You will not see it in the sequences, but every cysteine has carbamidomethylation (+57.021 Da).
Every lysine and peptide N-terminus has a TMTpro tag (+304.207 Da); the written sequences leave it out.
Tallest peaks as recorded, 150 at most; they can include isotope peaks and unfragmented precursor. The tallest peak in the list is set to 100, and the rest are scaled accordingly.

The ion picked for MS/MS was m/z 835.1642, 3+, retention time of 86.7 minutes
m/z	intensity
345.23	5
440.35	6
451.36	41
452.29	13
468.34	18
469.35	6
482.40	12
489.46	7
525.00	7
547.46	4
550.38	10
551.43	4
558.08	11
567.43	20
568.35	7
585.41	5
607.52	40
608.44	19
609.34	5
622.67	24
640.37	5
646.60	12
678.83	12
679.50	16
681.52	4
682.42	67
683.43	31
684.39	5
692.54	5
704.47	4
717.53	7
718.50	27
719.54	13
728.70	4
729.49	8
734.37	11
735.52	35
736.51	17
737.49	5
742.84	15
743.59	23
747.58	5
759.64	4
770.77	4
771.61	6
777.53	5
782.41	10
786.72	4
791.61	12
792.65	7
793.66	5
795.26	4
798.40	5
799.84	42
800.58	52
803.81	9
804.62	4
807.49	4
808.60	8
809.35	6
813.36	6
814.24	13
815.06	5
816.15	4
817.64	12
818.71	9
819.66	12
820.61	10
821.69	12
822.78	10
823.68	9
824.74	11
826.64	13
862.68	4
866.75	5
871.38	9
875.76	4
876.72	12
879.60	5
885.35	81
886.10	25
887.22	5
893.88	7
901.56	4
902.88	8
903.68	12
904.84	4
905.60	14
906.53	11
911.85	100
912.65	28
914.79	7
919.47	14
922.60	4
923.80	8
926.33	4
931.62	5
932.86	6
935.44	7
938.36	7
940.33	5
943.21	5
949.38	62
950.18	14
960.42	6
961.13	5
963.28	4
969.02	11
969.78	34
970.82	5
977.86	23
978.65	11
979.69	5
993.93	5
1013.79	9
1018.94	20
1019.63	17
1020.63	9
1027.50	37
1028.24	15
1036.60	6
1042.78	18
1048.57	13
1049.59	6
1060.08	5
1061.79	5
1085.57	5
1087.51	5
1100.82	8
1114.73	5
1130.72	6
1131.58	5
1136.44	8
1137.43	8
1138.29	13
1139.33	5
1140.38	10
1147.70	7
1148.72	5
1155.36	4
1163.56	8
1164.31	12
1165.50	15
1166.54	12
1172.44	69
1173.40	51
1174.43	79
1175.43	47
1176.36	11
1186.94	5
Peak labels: y1+ +K = 451.36, y2+ +V = 550.38, y3+ +G = 607.52, y4+ +Q = 735.52, y6+ +AV = 905.60, y7+ +N = 1019.63, y8+ +Q = 1147.70, y11++ +KEI = 911.85, y13++ +VN(deam) = 1018.94, b1+ +Y = 468.34, b2+ +V = 567.43, b3+ +N(deam) = 682.42, b4+ +K = 1114.73, b4++ = 558.08, b8++ = 799.84, b10++ +AV = 885.35, b11++ +Q = 949.38, b12++ +G = 977.86, b13++ +V = 1027.50, y4-NH3+ = 718.50, b9-H2O++ = 826.64, a1+ = 440.35, y1+ M+1 = 452.29, b1+ M+1 = 469.35, y2+ M+1 = 551.43, b2+ M+1 = 568.35, y3+ M+1 = 608.44, b3+ M+1 = 683.43, y4-NH3+ M+1 = 719.54, y4+ M+1 = 736.51, y7+ M+1 = 1020.63, y8+ M+1 = 1148.72
Best candidate: YVN(deam)KEIQNAVQGVK 0.98
Calculated monoisotopic mass: 2502.4628 Da
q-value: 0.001
Protein: Clusterin (Clu, P05371)
Position in protein: 40-53
Precursor neutral mass: 2502.471 Da

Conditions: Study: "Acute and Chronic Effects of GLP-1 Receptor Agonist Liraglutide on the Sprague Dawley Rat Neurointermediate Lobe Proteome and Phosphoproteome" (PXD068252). The sample was obtained from Rattus norvegicus. Enzyme used for proteolysis: trypsin. The mass spectrometer used was Orbitrap Fusion Lumos, with CID as the fragmentation method. Expect fragment mass errors of up to 0.5 m/z.